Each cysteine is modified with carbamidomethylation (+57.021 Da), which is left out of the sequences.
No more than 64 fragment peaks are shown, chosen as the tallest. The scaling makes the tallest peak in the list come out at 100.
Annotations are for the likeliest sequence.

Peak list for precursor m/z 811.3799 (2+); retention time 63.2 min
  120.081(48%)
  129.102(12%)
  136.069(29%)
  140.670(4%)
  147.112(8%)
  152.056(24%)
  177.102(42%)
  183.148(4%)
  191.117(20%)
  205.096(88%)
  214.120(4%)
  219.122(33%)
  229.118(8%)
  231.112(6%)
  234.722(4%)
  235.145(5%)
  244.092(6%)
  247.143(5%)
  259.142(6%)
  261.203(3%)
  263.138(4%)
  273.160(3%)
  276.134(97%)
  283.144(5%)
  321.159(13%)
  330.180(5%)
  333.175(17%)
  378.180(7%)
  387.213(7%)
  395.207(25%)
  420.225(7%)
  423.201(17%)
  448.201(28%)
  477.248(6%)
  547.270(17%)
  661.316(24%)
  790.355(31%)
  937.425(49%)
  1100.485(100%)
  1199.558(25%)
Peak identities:
120.081 imm(F)
129.102 y1-H2O
147.112 y1
177.102 a2
205.096 b2
214.120 int. NV
235.145 int. VY-CO
244.092 int. EN
247.143 int. FV
263.138 int. VY
276.134 b3
333.175 y3
395.207 a4
423.201 b4
448.201 y4
547.270 y5
661.316 y6
790.355 y7
937.425 y8
1100.485 y9
1199.558 y10
Peptide: GFAFVYFENVDDAK, 99%
Precursor error: -0.5 ppm
Intensity explained: 77%
Protein match: Transformer-2 protein homolog beta (TRA2B, P62995)
Observed mass: 1620.745 Da
Residues whose order the peaks leave open: G1-F2, D12-A13

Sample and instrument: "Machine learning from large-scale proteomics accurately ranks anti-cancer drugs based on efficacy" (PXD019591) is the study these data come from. The sample originates from Homo sapiens. Sample conditions: material: cancer cell line. Protease used: trypsin. Source instrument: Q Exactive Plus.